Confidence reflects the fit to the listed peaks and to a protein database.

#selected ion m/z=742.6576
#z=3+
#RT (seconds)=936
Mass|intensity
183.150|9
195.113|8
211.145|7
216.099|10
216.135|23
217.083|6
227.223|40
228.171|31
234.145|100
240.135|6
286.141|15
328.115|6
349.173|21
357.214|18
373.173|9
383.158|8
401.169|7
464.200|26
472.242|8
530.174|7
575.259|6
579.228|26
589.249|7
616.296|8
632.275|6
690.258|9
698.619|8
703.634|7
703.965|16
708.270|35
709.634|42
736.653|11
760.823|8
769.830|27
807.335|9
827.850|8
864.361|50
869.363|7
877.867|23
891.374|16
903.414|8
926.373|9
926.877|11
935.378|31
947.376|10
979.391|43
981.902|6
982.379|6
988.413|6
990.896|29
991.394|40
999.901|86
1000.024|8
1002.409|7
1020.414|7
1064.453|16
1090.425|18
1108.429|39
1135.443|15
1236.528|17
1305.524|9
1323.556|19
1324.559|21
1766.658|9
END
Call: VKEDTDSQSKEDGVEDDDSK
Match probability: 99%
Molecular formula: C87H140N24O44
Calculated mass: 2224.9455 Da
Matched intensity: 77%
Protein match: Eukaryotic translation initiation factor 2 subunit 2 (eif2s2, Q6NY78)
Taxon: Danio rerio
Precursor neutral mass: 2224.951 Da
Explained peaks:
211.15,b2-NH3
216.10,internal SQ
216.14,y2-H2O
217.08,internal DT
228.17,b2
234.15,y2
286.14,internal GVE
349.17,y3
357.21,b3
373.17,internal KED
401.17,internal EDGV
464.20,y4
472.24,b4
579.23,y5
690.26,y6-H2O
708.27,y6
709.63,y19 3+
736.65,precursor-H2O 3+
760.82,y14-H2O 2+
769.83,y14 2+
807.34,y7
864.36,y8
877.87,y16 2+
903.41,b8
926.37,y17-H2O 2+
926.88,y17-H2O 2+ 13C
935.38,y17 2+
979.39,y9
990.90,y18-H2O 2+
991.39,y18-NH3 2+
999.90,y18 2+
1090.43,y10-H2O
1108.43,y10
1236.53,y11
1323.56,y12
1324.56,y12 13C

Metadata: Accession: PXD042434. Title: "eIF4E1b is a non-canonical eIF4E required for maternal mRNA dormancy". The sample was taken from Danio rerio. The proteins were cleaved with trypsin. MS/MS fragmentation: HCD.